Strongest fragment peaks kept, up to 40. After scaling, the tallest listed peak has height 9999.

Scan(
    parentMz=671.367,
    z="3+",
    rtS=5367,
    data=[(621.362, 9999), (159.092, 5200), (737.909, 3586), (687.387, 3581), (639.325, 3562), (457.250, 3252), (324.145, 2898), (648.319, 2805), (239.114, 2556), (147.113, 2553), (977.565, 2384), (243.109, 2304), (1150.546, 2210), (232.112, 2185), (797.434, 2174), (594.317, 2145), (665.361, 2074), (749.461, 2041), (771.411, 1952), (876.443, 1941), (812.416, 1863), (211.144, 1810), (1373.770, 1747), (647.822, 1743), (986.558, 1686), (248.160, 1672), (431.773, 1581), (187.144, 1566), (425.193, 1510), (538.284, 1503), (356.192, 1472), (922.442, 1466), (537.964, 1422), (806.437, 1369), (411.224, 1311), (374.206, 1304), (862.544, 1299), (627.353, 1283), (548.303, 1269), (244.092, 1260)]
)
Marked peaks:
- 147.113: y1 +K
- 248.160: y2 +T
- 411.224: y3 +Y
- 621.362: y5 +PL
- 749.461: y6 +K
- 862.544: y7 +I
- 431.773: y7^2
- 977.565: y8 +D
- 1373.770: y12
- 687.387: y12^2
- 737.909: y13^2 +T
- 806.437: y14^2 +H
- 537.964: y14^3
- 639.325: b5
- 922.442: b8 +PEG
- 1150.546: b10 +ID
- 797.434: y14-H2O^2
- 187.144: a2
- 665.361: p-H2O^3
- 211.144: internal PL
- 239.114: internal HT
- 324.145: internal WH
- 374.206: internal PLY
- 425.193: internal TWH
- 159.092: imm(W)
Hits:
- LTWHTPEGIDIKPLYTK | 0.99
PTMs: none; Monoisotopic mass: 2011.0779 Da; Bond coverage: 11 of 16; Residues whose order the peaks leave open: L1-W3, P6-G8, P13-L14

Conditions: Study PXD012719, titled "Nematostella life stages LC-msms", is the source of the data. Sample organism: Nematostella vectensis. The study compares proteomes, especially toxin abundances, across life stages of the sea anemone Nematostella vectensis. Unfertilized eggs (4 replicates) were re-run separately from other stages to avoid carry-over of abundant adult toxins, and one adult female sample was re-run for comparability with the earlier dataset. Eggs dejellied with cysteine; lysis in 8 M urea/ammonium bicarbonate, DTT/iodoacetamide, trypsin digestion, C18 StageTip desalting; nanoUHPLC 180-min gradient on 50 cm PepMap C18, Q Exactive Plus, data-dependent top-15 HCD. Enzyme: trypsin. Fragmented using HCD.